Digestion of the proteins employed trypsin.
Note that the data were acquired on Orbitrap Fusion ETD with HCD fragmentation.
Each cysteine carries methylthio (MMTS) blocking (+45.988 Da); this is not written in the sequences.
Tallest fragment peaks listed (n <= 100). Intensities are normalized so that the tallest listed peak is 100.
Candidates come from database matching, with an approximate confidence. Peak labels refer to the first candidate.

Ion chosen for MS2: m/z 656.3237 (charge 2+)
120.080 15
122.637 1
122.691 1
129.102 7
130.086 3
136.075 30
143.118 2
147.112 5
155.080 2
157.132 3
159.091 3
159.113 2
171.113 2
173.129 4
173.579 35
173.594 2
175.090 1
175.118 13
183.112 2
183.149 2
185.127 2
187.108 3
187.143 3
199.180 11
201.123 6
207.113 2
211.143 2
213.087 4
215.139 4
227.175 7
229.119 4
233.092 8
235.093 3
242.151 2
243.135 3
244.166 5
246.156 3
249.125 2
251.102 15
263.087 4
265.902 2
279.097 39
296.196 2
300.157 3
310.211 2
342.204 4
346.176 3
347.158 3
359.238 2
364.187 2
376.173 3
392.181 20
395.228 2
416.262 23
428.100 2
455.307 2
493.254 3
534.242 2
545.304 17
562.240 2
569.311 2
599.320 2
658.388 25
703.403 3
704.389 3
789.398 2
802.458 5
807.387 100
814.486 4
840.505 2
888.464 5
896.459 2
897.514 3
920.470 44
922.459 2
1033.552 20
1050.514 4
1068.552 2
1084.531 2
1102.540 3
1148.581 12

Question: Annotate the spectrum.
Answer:
mz,ion
175.118,y1
246.156,y2
359.238,y3
416.262,y4
545.304,y5
658.388,y6
807.387,y7
920.470,y8
1033.552,y9
1148.581,y10
279.097,b2
392.181,b3
251.102,a2
364.187,a3
143.118,int. GL-CO
157.132,int. LA-CO
171.113,int. GL
185.127,int. LA
199.180,int. LL-CO
201.123,int. DL-CO
215.139,int. LE-CO
227.175,int. LL
229.119,int. DL
235.093,int. LC-CO
242.151,int. GLA
243.135,int. LE
263.087,int. LC
300.157,int. LEG
342.204,int. DLL
376.173,int. LLC
136.075,immonium Y

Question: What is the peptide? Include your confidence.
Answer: YDLLCLEGLAR [near certain]

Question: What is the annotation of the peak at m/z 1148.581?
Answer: That peak, m/z 1148.581, is y10: the last 10 residues (DLLCLEGLAR), charge 1+.

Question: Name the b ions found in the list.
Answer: b2 and b3.